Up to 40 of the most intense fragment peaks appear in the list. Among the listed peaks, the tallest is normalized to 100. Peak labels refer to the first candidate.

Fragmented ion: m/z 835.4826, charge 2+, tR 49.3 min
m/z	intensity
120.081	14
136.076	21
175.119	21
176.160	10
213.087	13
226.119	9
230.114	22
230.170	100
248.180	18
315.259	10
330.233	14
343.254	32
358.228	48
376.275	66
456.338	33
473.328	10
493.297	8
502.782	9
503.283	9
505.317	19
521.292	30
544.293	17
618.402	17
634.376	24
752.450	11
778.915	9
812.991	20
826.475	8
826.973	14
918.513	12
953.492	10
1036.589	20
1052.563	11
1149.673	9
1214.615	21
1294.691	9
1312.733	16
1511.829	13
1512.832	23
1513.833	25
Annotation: y1+ +K[TMT6plex] = 376.28, y2+ +E = 505.32, y3+ +L = 618.40, y6+ +TW[Dioxidation]V = 1036.59, y7+ +I = 1149.67, y8+ +Y = 1312.73, b1+ +[TMT6plex]-Q = 358.23, b2+ +Y = 521.29, b3+ +I = 634.38, b5+ +TW[Dioxidation] = 953.49, b6+ +V = 1052.56, b8+ +LE = 1294.69, y5-NH3+ = 918.51, b2-H2O+ = 503.28, a1+ = 330.23, a2+ = 493.30, p-H2O++ = 826.48, p-NH3++ = 826.97, imm(Y) = 136.08, intact tag = 230.17
Likeliest peptide: [TMT6plex]-QYITW[Dioxidation]VLEK[TMT6plex] - 90%
Error: +0.8 ppm
Order taken from the database: T4-W5

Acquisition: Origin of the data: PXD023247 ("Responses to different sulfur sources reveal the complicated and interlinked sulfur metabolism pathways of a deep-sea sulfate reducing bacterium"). The sample was prepared from Oceanidesulfovibrio marinus. Recorded for this sample: run type: fraction series; strain: CS1; material: cells. The protein sample was treated with trypsin for digestion. The spectra come from Q Exactive Plus, and fragmentation was by HCD.